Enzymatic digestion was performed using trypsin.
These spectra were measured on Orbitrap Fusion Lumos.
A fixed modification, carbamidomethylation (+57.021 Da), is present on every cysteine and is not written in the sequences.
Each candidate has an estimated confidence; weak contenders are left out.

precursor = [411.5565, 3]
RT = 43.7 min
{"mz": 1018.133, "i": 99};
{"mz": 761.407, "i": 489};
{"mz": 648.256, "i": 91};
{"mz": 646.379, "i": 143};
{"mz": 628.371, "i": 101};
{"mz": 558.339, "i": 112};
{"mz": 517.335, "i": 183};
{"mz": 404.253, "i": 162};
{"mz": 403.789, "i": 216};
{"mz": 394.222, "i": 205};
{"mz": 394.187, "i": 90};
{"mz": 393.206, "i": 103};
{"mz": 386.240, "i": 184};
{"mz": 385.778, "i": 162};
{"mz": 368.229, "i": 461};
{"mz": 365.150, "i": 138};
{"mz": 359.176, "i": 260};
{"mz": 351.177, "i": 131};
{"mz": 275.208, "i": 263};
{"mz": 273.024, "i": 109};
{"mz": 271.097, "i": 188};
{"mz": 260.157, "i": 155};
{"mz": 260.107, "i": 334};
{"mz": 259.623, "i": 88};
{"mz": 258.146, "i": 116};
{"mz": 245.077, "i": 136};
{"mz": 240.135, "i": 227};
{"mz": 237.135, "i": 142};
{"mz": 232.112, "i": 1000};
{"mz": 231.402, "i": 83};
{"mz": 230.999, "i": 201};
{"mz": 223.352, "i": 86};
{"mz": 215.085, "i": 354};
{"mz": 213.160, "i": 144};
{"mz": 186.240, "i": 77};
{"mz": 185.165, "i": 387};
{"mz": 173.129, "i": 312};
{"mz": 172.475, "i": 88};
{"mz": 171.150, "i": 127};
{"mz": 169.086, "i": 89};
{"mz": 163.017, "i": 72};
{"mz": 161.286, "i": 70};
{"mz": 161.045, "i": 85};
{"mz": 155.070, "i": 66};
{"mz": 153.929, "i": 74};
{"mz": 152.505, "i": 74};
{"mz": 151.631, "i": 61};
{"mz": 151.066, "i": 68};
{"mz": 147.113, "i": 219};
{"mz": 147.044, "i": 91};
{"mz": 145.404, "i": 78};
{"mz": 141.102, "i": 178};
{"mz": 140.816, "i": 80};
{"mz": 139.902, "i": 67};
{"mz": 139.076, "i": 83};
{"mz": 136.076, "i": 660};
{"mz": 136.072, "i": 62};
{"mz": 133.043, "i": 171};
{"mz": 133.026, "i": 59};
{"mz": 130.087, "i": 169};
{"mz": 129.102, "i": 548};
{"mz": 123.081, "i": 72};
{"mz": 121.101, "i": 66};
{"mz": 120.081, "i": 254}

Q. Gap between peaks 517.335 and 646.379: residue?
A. gap=129.044; residue=glutamate (E); residue mass=129.043

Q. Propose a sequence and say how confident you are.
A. CVVIDEIEKK (99%)

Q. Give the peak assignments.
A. y1+ (147.113); y2+ (275.208); y3+ (404.253); y4+ (517.335); y5+ (646.379); y6+ (761.407); b2+ (260.107); b3+ (359.176); y1-H2O+ (129.102); y1-NH3+ (130.087); y3-H2O+ (386.240); y5-H2O+ (628.371); a1+ (133.043); a2+ (232.112)